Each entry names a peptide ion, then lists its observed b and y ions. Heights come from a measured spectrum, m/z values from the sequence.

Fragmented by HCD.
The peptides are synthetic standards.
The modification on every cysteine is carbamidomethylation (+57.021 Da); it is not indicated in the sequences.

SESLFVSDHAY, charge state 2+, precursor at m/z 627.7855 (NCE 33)
182.0812 = 7 <y1>
217.0819 = 100 <b2>
253.1183 = 2 <y2>
304.1139 = 70 <b3>
390.1772 = 42 <y3>
417.1980 = 8 <b4>
419.6901 = 2 <y7^2+>
505.2041 = 15 <y4>
564.2664 = 3 <b5>
592.2361 = 66 <y5>
691.3046 = 64 <y6>
838.3730 = 91 <y7>
951.4570 = 17 <y8>
1002.4527 = 1 <b9>
1038.4891 = 42 <y9>

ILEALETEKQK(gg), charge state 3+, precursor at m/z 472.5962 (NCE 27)
227.1754 = 71 <b2>
261.1557 = 27 <y1>
356.2180 = 13 <b3>
374.2034 = 7 <y5^2+>
389.2143 = 13 <y2>
427.2551 = 26 <b4>
438.7247 = 5 <y6^2+>
495.2667 = 19 <y7^2+>
517.3093 = 35 <y3>
530.7853 = 20 <y8^2+>
540.3392 = 6 <b5>
595.3066 = 30 <y9^2+>
646.3519 = 36 <y4>
651.8486 = 40 <y10^2+>
669.3818 = 4 <b6>
747.3995 = 100 <y5>
876.4421 = 70 <y6>
989.5262 = 28 <y7>
1060.5634 = 18 <y8>

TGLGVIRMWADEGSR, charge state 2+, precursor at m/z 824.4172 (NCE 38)
159.0764 = 12 <b2>
175.1190 = 40 <y1>
262.1510 = 2 <y2>
272.1605 = 7 <b3>
319.1725 = 39 <y3>
329.1819 = 21 <b4>
428.2504 = 12 <b5>
448.2150 = 100 <y4>
541.3344 = 3 <b6>
554.2537 = 2 <y9^2+>
610.7957 = 2 <y10^2+>
634.2791 = 13 <y6>
688.8406 = 4 <y12^2+>
697.4355 = 9 <b7>
745.3826 = 2 <y13^2+>
773.8934 = 3 <y14^2+>
820.3584 = 20 <y7>
828.4760 = 5 <b8>
951.3989 = 25 <y8>
1014.5554 = 6 <b9>
1085.5924 = 7 <b10>
1200.6194 = 62 <b11>
1329.6620 = 9 <b12>
1386.6835 = 3 <b13>
1473.7155 = 4 <b14>

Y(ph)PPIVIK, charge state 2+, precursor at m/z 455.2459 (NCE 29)
147.1128 = 11 <y1>
260.1969 = 12 <y2>
285.2047 = 8 <y5^2+>
333.7311 = 50 <y6^2+>
341.0897 = 13 <b2>
359.2653 = 15 <y3>
472.3493 = 6 <y4>
551.2265 = 4 <b4>
569.4021 = 100 <y5>
650.2949 = 4 <b5>
666.4549 = 24 <y6>
763.3790 = 2 <b6>

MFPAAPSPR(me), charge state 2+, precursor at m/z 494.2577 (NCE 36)
189.1346 = 10 <y1>
235.6397 = 9 <y4^2+>
271.1583 = 2 <y5^2+>
279.1162 = 8 <b2>
286.1874 = 5 <y2>
355.2032 = 30 <y7^2+>
373.2194 = 4 <y3>
470.2722 = 100 <y4>
541.3093 = 72 <y5>
612.3464 = 68 <y6>
709.3992 = 78 <y7>
856.4676 = 2 <y8>